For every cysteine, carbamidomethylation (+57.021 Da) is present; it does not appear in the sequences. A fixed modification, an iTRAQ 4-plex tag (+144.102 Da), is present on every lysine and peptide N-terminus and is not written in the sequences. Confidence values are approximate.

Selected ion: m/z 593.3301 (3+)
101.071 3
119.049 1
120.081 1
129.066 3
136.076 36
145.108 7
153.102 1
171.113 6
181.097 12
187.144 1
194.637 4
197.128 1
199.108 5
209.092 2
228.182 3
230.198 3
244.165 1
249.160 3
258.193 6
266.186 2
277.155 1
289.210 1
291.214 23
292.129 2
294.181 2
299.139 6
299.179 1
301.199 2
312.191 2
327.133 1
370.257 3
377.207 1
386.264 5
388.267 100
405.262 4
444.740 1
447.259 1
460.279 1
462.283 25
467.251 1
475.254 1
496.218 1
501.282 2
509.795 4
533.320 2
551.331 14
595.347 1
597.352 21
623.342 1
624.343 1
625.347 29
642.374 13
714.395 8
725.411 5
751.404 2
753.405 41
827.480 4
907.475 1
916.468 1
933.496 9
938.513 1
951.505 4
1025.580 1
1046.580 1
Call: LFGYQPTIYYPK (prob. 99%)
Modifications: only the fixed ones | Calculated mass: 1776.9694 Da | Precursor mass error: -0.5 ppm | Share of listed intensity explained: 87% | Cleavages seen: 10 of 11 | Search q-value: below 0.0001 | Source protein: NAD(P)H-hydrate epimerase (Naxe, Q8K4Z3) | Residues: 127-138 | Species: Mus musculus
Peak annotations:
mz,ion
388.267,y(2)
753.405,b(5)
136.076,Y immonium
625.347,b(4)
462.283,b(3)
291.214,y(1)
597.352,a(4)
551.331,y(3)
181.097,int. PT-H2O
933.496,b(7)-H2O
714.395,y(4)
145.108,tag ion
258.193,b(1)
299.139,int. YY-CO
171.113,int. PT-CO
199.108,int. PT
725.411,a(5)
194.637,y(2)^2+
405.262,b(2)
827.480,y(5)
951.505,b(7)
101.071,Q immonium
370.257,y(2)-H2O
249.160,int. IY-CO
230.198,a(1)
294.181,int. PTI-H2O
533.320,y(3)-H2O
292.129,int. YQ
312.191,int. PTI
327.133,int. YY
277.155,int. IY
1025.580,y(7)
496.218,int. FGYQ
1046.580,b(8)-H2O
120.081,F immonium
475.254,int. PTIY

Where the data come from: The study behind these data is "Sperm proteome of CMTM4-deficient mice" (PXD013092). The sample derives from Mus musculus. The sample: material: sperm; itraq mix: Cmtm4 knockout and wild type. Proteins were cut into peptides with trypsin. Instrument: Q Exactive.